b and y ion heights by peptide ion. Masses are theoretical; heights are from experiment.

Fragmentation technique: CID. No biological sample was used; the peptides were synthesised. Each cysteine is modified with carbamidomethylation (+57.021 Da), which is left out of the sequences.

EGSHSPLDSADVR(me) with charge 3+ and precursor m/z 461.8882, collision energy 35
187.0713 10 = b2;
189.1346 40 = y1;
237.6372 20 = y4^2;
274.1034 30 = b3;
281.1532 180 = y5^2;
288.2030 320 = y2;
298.1272 20 = b6^2;
338.6667 130 = y6^2;
354.6692 90 = b7^2;
395.2087 30 = y7^2;
403.2299 1000 = y3;
411.1623 30 = b4;
412.1827 140 = b8^2;
443.7351 270 = y8^2;
455.6987 170 = b9^2;
474.2671 240 = y4;
487.2511 10 = y9^2;
491.2173 110 = b10^2;
498.1943 30 = b5;
548.7307 250 = b11^2;
555.7805 30 = y10^2;
561.2991 340 = y5;
595.2471 20 = b6;
598.2650 40 = b12^2;
599.2966 30 = y11^2;
627.8073 10 = y12^2;
676.3260 250 = y6;
708.3311 50 = b7;
823.3581 30 = b8

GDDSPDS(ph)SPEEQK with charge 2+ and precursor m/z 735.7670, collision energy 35
275.1714 140 = y2;
288.0826 40 = b3;
375.1147 480 = b4;
404.2140 90 = y3;
472.1674 40 = b5;
500.1870 50 = y8^2;
533.2566 40 = y4;
548.7134 670 = y9^2;
587.1943 190 = b6;
592.2294 600 = y10^2;
630.3093 580 = y5;
649.7429 150 = y11^2;
707.2563 50 = y12^2;
717.3414 270 = y6;
841.2247 70 = b8;
884.3397 300 = y7;
999.3666 130 = y8;
1067.3201 60 = b10;
1096.4194 1000 = y9;
1183.4514 70 = y10;
1196.3627 90 = b11;
1324.4213 80 = b12

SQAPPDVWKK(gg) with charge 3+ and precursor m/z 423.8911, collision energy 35
216.0979 250 = b2;
261.1557 70 = y1;
287.1350 150 = b3;
288.1686 60 = y3^2;
337.7029 60 = y4^2;
384.1878 20 = b4;
389.2507 70 = y2;
395.2163 90 = y5^2;
443.7427 50 = y6^2;
481.2405 20 = b5;
492.2691 630 = y7^2;
505.2587 40 = b9^2;
527.7877 880 = y8^2;
575.3300 100 = y3;
591.8170 20 = y9^2;
596.2675 1000 = b6;
674.3984 20 = y4;
695.3359 20 = b7;
886.4781 60 = y6

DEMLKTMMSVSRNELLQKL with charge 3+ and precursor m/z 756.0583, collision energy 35
245.0768 190 = b2;
260.1969 130 = y2;
372.2367 20 = y6^2;
376.1173 300 = b3;
388.2554 40 = y3;
489.2014 130 = b4;
490.7161 10 = b8^2;
501.3395 50 = y4;
550.8248 20 = y9^2;
583.7664 20 = b10^2;
600.3589 50 = y10^2;
614.4236 80 = y5;
617.2963 40 = b5;
627.2823 40 = b11^2;
643.8750 60 = y11^2;
705.3329 80 = b12^2;
709.3952 110 = y12^2;
718.3440 950 = b6;
743.4662 10 = y6;
762.3544 30 = b13^2;
774.9155 140 = y13^2;
825.4393 860 = y14^2;
826.8757 470 = b14^2;
849.3845 40 = b7;
857.5091 40 = y7;
883.4177 440 = b15^2;
889.4868 980 = y15^2;
939.9597 580 = b16^2;
946.0288 600 = y16^2;
980.4250 60 = b8;
1003.9890 1000 = b17^2;
1011.5491 300 = y17^2;
1013.6102 70 = y8;
1067.4570 80 = b9;
1100.6422 30 = y9;
1166.5254 20 = b10;
1286.7427 20 = y11;
1409.6586 10 = b12

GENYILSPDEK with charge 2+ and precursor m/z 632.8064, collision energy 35
276.1554 40 = y2;
301.1143 40 = b3;
391.1823 50 = y3;
464.1776 140 = b4;
488.2351 410 = y4;
539.7744 80 = y9^2;
575.2672 1000 = y5;
577.2617 320 = b5;
688.3512 770 = y6;
690.3457 580 = b6;
777.3777 240 = b7;
801.4352 380 = y7;
964.4986 70 = y8;
989.4575 30 = b9;
1078.5415 50 = y9;
1118.5000 30 = b10

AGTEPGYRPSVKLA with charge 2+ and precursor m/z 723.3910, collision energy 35
230.1135 30 = b3;
331.2340 40 = y3;
359.1561 40 = b4;
430.3024 10 = y4;
508.7434 30 = b10^2;
513.2303 30 = b6;
544.3166 340 = y10^2;
558.2776 10 = b11^2;
608.8379 100 = y11^2;
614.3872 130 = y6;
622.3251 110 = b12^2;
659.3617 130 = y12^2;
676.2937 60 = b7;
678.8671 1000 = b13^2;
687.8724 160 = y13^2;
770.4883 60 = y7;
832.3948 130 = b8;
929.4476 20 = b9;
933.5516 30 = y8;
990.5731 40 = y9;
1016.4796 30 = b10;
1087.6259 490 = y10;
1115.5480 230 = b11;
1216.6685 10 = y11;
1243.6429 50 = b12

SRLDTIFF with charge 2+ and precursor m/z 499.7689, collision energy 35
166.0863 330 = y1;
313.1547 790 = y2;
343.6952 20 = b6^2;
417.2294 370 = b7^2;
426.2387 30 = y3;
456.2529 30 = y7^2;
472.2514 50 = b4;
527.2864 10 = y4;
573.2991 40 = b5;
686.3832 870 = b6;
755.3974 20 = y6;
833.4516 1000 = b7

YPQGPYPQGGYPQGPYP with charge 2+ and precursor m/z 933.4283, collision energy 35
376.1867 40 = y3;
389.1819 20 = b3;
433.2082 110 = y4;
446.2034 30 = b4;
543.2562 180 = b5;
561.2667 110 = y5;
658.3195 600 = y6;
706.3195 160 = b6;
803.3723 40 = b7;
821.3828 70 = y7;
878.4043 80 = y8;
931.4308 30 = b8;
935.4258 40 = y9;
988.4523 30 = b9;
1045.4738 60 = b10;
1063.4844 20 = y10;
1160.5371 120 = y11;
1208.5371 1000 = b11;
1305.5898 20 = b12;
1323.6005 50 = y12;
1420.6532 10 = y13;
1433.6484 200 = b13;
1477.6747 20 = y14;
1490.6699 100 = b14